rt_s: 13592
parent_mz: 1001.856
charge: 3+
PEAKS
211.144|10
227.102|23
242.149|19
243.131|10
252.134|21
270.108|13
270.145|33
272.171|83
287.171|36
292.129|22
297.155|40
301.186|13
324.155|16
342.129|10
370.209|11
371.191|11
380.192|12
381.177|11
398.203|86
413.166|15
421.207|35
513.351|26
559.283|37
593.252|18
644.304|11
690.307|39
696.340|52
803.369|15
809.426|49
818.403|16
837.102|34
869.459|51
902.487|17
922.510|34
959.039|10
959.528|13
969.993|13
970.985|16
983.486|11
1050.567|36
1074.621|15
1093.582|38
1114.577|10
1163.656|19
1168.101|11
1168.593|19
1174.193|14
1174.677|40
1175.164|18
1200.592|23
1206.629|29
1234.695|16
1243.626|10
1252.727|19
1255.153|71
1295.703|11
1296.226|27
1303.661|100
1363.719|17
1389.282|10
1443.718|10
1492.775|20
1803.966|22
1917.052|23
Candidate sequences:
  TPAQPPPEPGDLPTIEEALQIIHSAEPR (confident, 99%)
Modifications: none
Formula: C133H211N35O44
Calculated mass: 3002.5349 Da
Bonds covered: 17 of 27
From protein: Calmodulin regulated spectrin associated protein family member 3 (CAMSAP3, F7DSX1)
Residues: 472-499
Protein's organism: Callithrix jacchus
Fragment ions: 211.144 (internal LP), 227.102 (internal PE), 242.149 (a3), 252.134 (b3-H2O), 270.108 (internal PGD), 270.145 (b3), 272.171 (y2), 297.155 (internal PAQ), 324.155 (internal PPE), 370.209 (a4), 380.192 (b4-H2O), 381.177 (b4-NH3), 398.203 (b4), 421.207 (internal PPPE), 559.283 (y5), 593.252 (internal PPEPGD), 696.340 (y6), 809.426 (y7), 818.403 (b8), 902.487 (y16++), 922.510 (y8), 959.039 (y17++), 1050.567 (y9), 1093.582 (y20++), 1163.656 (y10), 1200.592 (b12), 1206.629 (y22++), 1234.695 (y11), 1255.153 (y23++), 1303.661 (y24++), 1363.719 (y12), 1492.775 (y13), 1803.966 (y16), 1917.052 (y17)

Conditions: The study's record names Callithrix jacchus and Mus musculus. Experimental condition: health: normal; time: adult; extract: postsynaptic density fraction. Enzyme: trypsin. The instrument in this experiment was Q Exactive HF-X; ions were fragmented by HCD.